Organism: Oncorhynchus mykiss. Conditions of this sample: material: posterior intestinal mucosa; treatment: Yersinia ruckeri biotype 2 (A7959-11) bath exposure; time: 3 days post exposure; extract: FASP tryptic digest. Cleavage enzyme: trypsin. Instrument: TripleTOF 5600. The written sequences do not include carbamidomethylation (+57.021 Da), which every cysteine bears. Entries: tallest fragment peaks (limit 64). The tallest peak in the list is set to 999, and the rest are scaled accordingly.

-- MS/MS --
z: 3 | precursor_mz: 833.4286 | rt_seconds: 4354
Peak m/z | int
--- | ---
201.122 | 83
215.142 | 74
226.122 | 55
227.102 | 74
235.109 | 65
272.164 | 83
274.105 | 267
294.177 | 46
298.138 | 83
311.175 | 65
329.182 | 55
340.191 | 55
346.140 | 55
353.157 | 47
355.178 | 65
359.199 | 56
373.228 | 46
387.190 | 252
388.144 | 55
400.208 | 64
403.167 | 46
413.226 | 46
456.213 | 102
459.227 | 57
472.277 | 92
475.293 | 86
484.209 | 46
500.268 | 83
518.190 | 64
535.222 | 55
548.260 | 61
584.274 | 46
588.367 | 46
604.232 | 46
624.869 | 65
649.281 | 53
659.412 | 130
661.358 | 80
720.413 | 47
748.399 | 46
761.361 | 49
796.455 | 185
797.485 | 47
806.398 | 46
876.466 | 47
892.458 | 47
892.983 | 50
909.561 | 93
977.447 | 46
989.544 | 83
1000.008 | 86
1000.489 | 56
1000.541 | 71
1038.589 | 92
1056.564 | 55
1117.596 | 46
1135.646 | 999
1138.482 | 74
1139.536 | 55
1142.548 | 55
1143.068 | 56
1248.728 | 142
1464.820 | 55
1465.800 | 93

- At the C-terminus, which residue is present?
  Lysine [K].

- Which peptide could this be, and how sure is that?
  ITGDISQGDFSELPELHALSAGLK (prob. 99%)

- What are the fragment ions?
  201.122 int. IS
215.142 b2
227.102 int. PE
235.109 int. FS
272.164 b3
274.105 int. TGD
329.182 int. ISQ
387.190 b4
388.144 int. SQGD
472.277 a5
475.293 y5
500.268 b5
588.367 y6
624.869 y12++
659.412 y7
796.455 y8
892.458 y17++
909.561 y9
1000.008 y19++
1038.589 y10
1056.564 y20++
1135.646 y11
1248.728 y12
1464.820 y14

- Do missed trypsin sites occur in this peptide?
  Zero missed sites.